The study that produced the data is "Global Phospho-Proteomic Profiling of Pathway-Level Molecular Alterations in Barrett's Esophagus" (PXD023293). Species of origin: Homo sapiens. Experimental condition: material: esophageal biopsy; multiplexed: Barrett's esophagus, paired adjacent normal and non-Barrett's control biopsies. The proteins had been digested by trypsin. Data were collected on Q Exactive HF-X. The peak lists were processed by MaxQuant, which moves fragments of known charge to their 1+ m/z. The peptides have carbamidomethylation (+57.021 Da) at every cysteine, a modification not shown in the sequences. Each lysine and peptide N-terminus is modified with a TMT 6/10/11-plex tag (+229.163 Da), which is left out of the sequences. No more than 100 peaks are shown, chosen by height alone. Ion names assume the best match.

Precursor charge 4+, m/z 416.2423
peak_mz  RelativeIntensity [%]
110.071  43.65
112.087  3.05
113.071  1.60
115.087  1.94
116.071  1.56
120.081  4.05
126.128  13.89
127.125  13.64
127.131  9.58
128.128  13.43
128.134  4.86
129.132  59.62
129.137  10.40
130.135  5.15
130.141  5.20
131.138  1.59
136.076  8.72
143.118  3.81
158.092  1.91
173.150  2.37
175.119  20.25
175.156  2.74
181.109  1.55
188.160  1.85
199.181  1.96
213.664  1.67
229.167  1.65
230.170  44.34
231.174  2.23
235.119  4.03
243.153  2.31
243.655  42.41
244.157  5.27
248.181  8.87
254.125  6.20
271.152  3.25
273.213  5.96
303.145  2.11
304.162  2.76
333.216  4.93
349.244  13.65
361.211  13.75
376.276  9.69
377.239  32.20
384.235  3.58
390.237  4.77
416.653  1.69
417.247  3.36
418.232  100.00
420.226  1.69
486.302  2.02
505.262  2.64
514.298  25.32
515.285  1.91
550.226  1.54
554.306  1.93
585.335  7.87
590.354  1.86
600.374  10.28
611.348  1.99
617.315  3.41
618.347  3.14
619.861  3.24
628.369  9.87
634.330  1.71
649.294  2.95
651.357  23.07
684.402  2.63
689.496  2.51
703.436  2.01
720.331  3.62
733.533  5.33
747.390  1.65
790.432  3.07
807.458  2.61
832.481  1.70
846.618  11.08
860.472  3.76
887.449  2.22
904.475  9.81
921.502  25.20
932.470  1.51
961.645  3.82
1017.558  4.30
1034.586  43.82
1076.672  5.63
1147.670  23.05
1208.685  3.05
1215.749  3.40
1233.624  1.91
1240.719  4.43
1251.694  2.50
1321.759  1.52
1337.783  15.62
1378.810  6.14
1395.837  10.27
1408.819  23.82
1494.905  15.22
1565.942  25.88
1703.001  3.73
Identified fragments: y1 +R 175.119; y2 +E 304.162; y4 +HL 554.306; y5 +P 651.357; y6 +R 807.458; y7 +N 921.502; y8 +I 1034.586; y9 +L 1147.670; b1 +M 361.211; b2 +G 418.232; b3 +P 515.285; b4 +L 628.369; y1-NH3 158.092; y5-NH3 634.330; y6-NH3 790.432; y7-NH3 904.475; y8-NH3 1017.558; a1 333.216; a2 390.237; a4 600.374; PH internal 235.119; NR internal 271.152; INR internal 384.235; NRPH internal 505.262; imm. H 110.071; imm. R-NH3 112.087; whole tag 230.170; reporter 126.128; reporter 127.125; reporter 127.131; reporter 128.128; reporter 128.134; reporter 129.132; reporter 129.137; reporter 130.135; reporter 130.141; reporter 131.138; whole tag M+1 231.174
Peptide matches:
* MGPLINRPHLER (prob. 99%)
Chemical formula: C70[13C]4H125N22[15N]O18S
Theoretical neutral mass: 1660.9398 Da
Mass error: +0.2 ppm
Share of listed intensity explained: 59%
Bond coverage: 10 of 11
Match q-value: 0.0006
Protein match: 4-trimethylaminobutyraldehyde dehydrogenase (ALDH9A1, P49189)
Protein positions: 327-338
Protein's organism: Homo sapiens
Measured neutral mass: 1660.940 Da
Order not shown by the fragments: H9-L10